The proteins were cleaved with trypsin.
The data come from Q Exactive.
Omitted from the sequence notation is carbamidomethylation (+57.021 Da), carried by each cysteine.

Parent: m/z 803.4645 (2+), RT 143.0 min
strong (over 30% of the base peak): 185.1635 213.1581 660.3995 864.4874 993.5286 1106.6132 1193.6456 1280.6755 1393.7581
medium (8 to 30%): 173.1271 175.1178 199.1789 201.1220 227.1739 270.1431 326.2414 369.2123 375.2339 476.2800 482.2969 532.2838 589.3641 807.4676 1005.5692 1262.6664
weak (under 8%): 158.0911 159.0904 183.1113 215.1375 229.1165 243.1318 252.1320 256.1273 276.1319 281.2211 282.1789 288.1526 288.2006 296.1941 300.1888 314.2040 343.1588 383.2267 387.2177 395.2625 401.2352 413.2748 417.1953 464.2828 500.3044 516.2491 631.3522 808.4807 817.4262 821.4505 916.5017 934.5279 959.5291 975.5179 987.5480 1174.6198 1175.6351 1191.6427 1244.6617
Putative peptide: VLLSSLEGFAITSIR
Estimated probability: 99%
Not ruled out: -
PTMs: none | Formula: C73H124N18O22 | Intensity explained: 85% | Neutral mass: 1604.914 Da | Residues the ladder does not order: V1-L2
Peak assignments: 175.1178 is y1 +R, 288.2006 is y2 +I, 375.2339 is y3 +S, 476.2800 is y4 +T, 589.3641 is y5 +I, 660.3995 is y6 +A, 807.4676 is y7 +F, 864.4874 is y8 +G, 993.5286 is y9 +E, 1106.6132 is y10 +L, 1193.6456 is y11 +S, 1280.6755 is y12 +S, 1393.7581 is y13 +L, 213.1581 is b2 +VL, 326.2414 is b3 +L, 413.2748 is b4 +S, 500.3044 is b5 +S, 158.0911 is y1-NH3, 975.5179 is y9-H2O, 1175.6351 is y11-H2O, 1262.6664 is y12-H2O, 395.2625 is b4-H2O, 482.2969 is b5-H2O, 185.1635 is a2, 173.1271 is int(LS-CO), 183.1113 is int(LS-H2O), 199.1789 is int(LL-CO), 201.1220 is int(LS), 215.1375 is int(IT), 227.1739 is int(LL), 243.1318 is int(LE), 270.1431 is int(LSS-H2O), 276.1319 is int(GFA), 288.1526 is int(LSS), 296.1941 is int(LLS-H2O), 314.2040 is int(LLS), 401.2352 is int(LLSS), 417.1953 is int(SSLE)